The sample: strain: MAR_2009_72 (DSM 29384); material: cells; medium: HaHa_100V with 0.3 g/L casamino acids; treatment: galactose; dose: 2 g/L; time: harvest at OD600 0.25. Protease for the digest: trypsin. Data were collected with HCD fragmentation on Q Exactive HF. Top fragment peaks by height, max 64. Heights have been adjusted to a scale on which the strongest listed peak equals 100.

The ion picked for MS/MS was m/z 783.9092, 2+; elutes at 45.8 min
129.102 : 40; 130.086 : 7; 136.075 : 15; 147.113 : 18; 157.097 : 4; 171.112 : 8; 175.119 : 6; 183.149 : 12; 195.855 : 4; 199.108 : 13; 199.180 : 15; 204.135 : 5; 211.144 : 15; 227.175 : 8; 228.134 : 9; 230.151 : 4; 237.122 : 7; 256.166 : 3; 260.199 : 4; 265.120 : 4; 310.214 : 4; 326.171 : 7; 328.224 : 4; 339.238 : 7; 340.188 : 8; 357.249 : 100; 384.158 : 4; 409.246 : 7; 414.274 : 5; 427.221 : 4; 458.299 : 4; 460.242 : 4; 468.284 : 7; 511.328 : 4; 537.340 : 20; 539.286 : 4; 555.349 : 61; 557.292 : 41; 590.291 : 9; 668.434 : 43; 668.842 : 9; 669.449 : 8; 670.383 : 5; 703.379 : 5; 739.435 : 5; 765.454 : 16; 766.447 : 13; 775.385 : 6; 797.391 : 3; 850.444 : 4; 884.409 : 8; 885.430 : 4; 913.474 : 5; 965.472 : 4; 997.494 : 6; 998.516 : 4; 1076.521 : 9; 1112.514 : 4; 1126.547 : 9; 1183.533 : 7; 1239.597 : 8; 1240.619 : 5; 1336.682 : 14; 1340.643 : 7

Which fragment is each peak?
| m/z | ion |
|---|---|
| 129.102 | y1-H2O |
| 130.086 | y1-NH3 |
| 136.075 | imm. Y |
| 147.113 | y1 |
| 199.180 | a2 |
| 227.175 | b2 |
| 310.214 | b3-H2O |
| 328.224 | b3 |
| 340.188 | int. ELP |
| 460.242 | y4 |
| 539.286 | y5-H2O |
| 557.292 | y5 |
| 670.383 | y6 |
| 775.385 | prec-NH3²⁺ |
| 913.474 | y8 |
| 1076.521 | y9 |
| 1239.597 | y10 |
| 1340.643 | y11 |

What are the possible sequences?
  LITYYNELPPSEK - 99%

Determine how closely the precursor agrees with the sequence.
Against the calculated m/z of 783.9061, the error is +3.9 ppm.

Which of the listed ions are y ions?
y1, y4, y5, y6, y8, y9, y10 and y11.

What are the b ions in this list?
b2 and b3.